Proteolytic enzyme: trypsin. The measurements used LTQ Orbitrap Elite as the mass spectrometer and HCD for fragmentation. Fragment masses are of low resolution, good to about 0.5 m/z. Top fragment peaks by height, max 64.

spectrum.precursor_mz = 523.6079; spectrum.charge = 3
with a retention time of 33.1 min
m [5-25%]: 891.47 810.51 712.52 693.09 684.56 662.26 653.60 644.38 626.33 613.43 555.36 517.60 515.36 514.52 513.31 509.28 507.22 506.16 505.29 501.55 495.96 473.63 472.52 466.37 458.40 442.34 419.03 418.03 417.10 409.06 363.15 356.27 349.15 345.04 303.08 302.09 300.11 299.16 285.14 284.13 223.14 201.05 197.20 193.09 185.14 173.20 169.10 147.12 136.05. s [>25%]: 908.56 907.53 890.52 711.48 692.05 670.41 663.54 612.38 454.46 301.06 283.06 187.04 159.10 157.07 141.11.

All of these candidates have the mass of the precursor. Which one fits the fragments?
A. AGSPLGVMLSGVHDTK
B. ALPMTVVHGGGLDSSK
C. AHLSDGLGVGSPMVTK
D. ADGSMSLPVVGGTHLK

ADGSMSLPVVGGTHLK (D). For the b and y ions, the match counts are 4 for A, 9 for B, 6 for C and 12 for D.

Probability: 99%
Ions assigned: 147.12 [y1]; 555.36 [y5]; 612.38 [y6]; 711.48 [y7]; 810.51 [y8]; 907.53 [y9]; 454.46 [y9²⁺]; 663.54 [y13²⁺]; 692.05 [y14²⁺]; 187.04 [b2]; 662.26 [b7]; 169.10 [b2-H2O]; 159.10 [a2]; 613.43 [y6+i]; 712.52 [y7+i]; 908.56 [y9+i]